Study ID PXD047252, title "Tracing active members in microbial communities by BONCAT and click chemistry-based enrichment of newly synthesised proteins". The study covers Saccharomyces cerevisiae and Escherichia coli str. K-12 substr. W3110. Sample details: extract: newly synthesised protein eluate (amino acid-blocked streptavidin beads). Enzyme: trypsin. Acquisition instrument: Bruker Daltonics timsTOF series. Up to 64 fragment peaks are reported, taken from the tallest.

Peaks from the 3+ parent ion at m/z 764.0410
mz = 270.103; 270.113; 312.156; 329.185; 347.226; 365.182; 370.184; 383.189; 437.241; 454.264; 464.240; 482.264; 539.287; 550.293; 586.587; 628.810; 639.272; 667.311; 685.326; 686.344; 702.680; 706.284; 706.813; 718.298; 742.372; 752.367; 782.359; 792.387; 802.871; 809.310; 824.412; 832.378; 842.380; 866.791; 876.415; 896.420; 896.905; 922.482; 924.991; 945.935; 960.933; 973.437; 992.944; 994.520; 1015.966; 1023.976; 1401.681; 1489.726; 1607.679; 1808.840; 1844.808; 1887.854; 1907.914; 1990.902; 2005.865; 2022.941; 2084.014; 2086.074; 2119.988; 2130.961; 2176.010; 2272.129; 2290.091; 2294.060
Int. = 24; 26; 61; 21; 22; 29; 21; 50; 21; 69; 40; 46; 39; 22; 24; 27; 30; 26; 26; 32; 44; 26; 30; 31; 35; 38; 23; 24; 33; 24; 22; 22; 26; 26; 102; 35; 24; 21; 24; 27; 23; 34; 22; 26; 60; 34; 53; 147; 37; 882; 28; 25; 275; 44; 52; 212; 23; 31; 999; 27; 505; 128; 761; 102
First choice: LGPDVGFDSINDRPMAEELSK
Conf.: 90%
Modifications: none; Elemental formula: C98H156N26O35S; Calculated mass: 2289.0947 Da; Mass error: +2.8 ppm; Matched intensity: 67%; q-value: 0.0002; Species: Escherichia coli; Precursor neutral mass: 2289.101 Da; Cleavage: one end was not made by the enzyme
Annotated peaks:
347.226,y3
1489.726,y13
802.871,y14++
876.415,y15++
1808.840,y16
1907.914,y17
2022.941,y18
2119.988,y19
383.189,b4
482.264,b5
539.287,b6
686.344,b7
742.372,b14++
896.420,y16-NH3++
945.935,y17-NH3++
365.182,b4-H2O
685.326,b13-NH3++
454.264,a5
2290.091,parent
312.156,int(PDV)